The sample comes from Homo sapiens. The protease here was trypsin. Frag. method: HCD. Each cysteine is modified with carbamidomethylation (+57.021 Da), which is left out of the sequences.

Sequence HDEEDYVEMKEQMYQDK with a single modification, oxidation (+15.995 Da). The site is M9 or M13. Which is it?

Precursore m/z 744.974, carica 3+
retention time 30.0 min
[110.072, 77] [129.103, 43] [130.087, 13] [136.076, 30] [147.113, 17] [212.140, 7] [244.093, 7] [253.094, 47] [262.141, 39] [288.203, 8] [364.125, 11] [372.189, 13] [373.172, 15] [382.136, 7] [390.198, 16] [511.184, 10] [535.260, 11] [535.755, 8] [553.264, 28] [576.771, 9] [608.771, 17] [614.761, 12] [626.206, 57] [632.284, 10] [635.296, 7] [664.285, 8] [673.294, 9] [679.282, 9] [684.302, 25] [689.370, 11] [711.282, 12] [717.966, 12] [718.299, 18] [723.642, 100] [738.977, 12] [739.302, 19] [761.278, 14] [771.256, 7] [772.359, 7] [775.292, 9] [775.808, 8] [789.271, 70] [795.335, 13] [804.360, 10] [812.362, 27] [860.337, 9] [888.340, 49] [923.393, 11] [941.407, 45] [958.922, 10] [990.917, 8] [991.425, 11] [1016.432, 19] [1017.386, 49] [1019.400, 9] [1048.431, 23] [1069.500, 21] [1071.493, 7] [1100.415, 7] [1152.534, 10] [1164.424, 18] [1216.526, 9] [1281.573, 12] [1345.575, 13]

Checked against y5 at 684.302, y6 at 812.362 and y7 at 941.407: M9 fits, no fit for M13. Localized to M9: HDEEDYVEM(+15.99)KEQMYQDK.

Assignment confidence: confident, 99%
Assigned peaks: H immonium at 110.07, y1-H2O at 129.10, y1-NH3 at 130.09, Y immonium at 136.08, y1 at 147.11, QD internal at 244.09, b2 at 253.09, y2 at 262.14, b3-H2O at 364.13, y3-H2O at 372.19, y3-NH3 at 373.17, b3 at 382.14, y3 at 390.20, b4 at 511.18, y4 at 553.26, y9-CH4SO 2+ at 576.77, y9 2+ at 608.77, b5 at 626.21, y10-H2O 2+ at 664.29, y10 2+ at 673.29, y5 at 684.30, b11 2+ at 711.28, p-CH4SO 3+ at 723.64, p-H2O 3+ at 738.98, p-NH3 3+ at 739.30, a6 at 761.28, b6-H2O at 771.26, y12-CH4SO 2+ at 772.36, b6 at 789.27, y6-NH3 at 795.34, y12 2+ at 804.36, y6 at 812.36, b7 at 888.34, y7-H2O at 923.39, y7 at 941.41, y15-CH4SO 2+ at 958.92, y15 2+ at 990.92, y15 2+ isotope at 991.43, y16-CH4SO 2+ at 1016.43, b8 at 1017.39, y16 2+ at 1048.43, y8 at 1069.50, b9-CH4SO at 1100.42, y9-CH4SO at 1152.53, b9 at 1164.42, y10-CH4SO at 1281.57, y10 at 1345.58